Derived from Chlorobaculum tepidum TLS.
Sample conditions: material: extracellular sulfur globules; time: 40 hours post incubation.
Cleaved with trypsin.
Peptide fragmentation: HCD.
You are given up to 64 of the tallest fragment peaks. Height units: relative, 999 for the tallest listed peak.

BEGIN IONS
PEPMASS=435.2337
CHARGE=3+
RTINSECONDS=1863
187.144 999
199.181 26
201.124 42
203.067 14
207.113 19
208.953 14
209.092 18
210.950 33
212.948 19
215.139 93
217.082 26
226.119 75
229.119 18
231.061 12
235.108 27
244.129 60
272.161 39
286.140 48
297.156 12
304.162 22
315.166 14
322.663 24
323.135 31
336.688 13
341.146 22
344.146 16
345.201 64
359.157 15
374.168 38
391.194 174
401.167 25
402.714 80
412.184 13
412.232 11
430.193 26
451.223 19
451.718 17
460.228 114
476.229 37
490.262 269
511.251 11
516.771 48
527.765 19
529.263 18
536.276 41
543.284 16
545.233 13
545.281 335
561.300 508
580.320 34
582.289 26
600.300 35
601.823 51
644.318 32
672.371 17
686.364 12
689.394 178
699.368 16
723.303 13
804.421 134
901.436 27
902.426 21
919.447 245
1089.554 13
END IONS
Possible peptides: {"TLGLDDKAVSER": 0.99}
Modifications: none; Molecular formula: C54H94N16O21; Theoretical neutral mass: 1302.6779 Da; Mass error: +1.0 ppm; Matched intensity: 86%; Bond coverage: 10 of 11; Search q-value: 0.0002; Organism: Chlorobaculum tepidum; Neutral mass: 1302.679 Da; Residues the ladder does not order: E11-R12
Fragment annotation:
187.14 a2
201.12 LD-CO internal
203.07 DD-CO internal
215.14 b2
217.08 SE internal
229.12 LD internal
231.06 DD internal
244.13 DK internal
272.16 b3
286.14 GLD internal
304.16 y2
315.17 DKA internal
336.69 y6-NH3++
344.15 LDD internal
345.20 y6++
359.16 DDK internal
374.17 y3-NH3
391.19 y3
401.17 GLDD internal
402.71 y7++
430.19 DDKA internal
451.22 y8-H2O++
451.72 y8-NH3++
460.23 y8++
490.26 y4
516.77 y9++
536.28 y10-H2O++
543.28 y5-H2O
545.28 y10++
561.30 y5
601.82 y11++
672.37 y6-NH3
689.39 y6
804.42 y7
901.44 y8-H2O
902.43 y8-NH3
919.45 y8
1089.55 y10